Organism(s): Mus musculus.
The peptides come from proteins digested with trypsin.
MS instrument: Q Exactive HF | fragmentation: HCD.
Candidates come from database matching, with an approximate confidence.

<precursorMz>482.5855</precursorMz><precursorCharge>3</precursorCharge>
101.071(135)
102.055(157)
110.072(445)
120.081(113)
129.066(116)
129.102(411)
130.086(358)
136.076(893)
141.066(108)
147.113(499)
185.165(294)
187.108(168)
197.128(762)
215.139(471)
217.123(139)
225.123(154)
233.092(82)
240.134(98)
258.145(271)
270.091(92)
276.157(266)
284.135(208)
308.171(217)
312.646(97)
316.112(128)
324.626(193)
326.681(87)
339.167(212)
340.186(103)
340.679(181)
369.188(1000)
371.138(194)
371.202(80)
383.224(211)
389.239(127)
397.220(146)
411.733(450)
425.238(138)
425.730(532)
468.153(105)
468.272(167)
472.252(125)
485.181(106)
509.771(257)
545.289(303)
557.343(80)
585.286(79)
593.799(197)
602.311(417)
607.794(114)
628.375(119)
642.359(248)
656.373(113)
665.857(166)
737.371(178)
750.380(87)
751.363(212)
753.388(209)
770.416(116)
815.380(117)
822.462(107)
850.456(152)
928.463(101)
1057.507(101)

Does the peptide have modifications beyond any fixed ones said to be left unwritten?
No reportable modification.

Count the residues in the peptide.
12 amino acid residues.

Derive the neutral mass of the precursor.
Mass (neutral) 1444.735 Da, computed as (m/z − 1.00728) × 3.

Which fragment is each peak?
[(147.113, "y1"), (276.157, "y2"), (389.239, "y3"), (509.771, "y8 2+"), (545.289, "y9 2+"), (602.311, "y10 2+"), (1057.507, "b9"), (129.102, "y1-H2O"), (130.086, "y1-NH3"), (258.145, "y2-H2O"), (593.799, "y10-NH3 2+"), (225.123, "b2-H2O"), (339.167, "b3-H2O"), (102.055, "a1"), (215.139, "a2"), (101.071, "Imm-Q")]

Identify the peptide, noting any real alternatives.
ELNACREQLLEK
P(correct): 0.99

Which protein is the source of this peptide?
Liprin-alpha-2 (Ppfia2, Q8BSS9), residues 109 to 120.

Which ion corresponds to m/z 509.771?
m/z: 509.771 | Ion: y8 2+ | Description: the last 8 residues (CREQLLEK), charge 2+